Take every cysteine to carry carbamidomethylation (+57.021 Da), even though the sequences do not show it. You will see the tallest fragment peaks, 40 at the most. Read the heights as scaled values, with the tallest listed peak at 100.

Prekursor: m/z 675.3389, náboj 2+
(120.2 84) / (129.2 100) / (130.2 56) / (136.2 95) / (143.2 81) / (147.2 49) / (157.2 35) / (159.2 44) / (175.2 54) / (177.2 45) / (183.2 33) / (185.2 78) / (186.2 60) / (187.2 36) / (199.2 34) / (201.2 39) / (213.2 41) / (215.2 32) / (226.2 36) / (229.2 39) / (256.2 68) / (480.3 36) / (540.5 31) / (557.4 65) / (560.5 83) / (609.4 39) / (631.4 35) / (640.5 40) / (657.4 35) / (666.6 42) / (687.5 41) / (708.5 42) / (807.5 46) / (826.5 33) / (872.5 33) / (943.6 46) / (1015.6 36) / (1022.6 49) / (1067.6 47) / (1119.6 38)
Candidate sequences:
1) ETPSQVVEWFK (confidence 99%)
Calculated monoisotopic mass: 1348.6663 Da
Mass error: -2.3 ppm
Intensity explained: 28%
Organism: Exaiptasia diaphana
Precursor neutral mass: 1348.663 Da
Peak labels:
* 120.2 = imm(F)
* 560.5 = y9 2+
* 147.2 = y1
* 1022.6 = y8
* 807.5 = y6
* 159.2 = imm(W)
* 708.5 = y5
* 666.6 = precursor-H2O 2+
* 609.4 = y4
* 1119.6 = y9
* 480.3 = y3

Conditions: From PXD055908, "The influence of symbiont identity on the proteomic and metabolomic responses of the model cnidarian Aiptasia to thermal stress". Sample species: Exaiptasia diaphana. Sample conditions: material: host tissue fraction (symbionts removed). The sample was digested using trypsin. The measurements used Orbitrap Fusion Lumos as the mass spectrometer and HCD for fragmentation. MS2 resolution: low (0.5 m/z tolerance).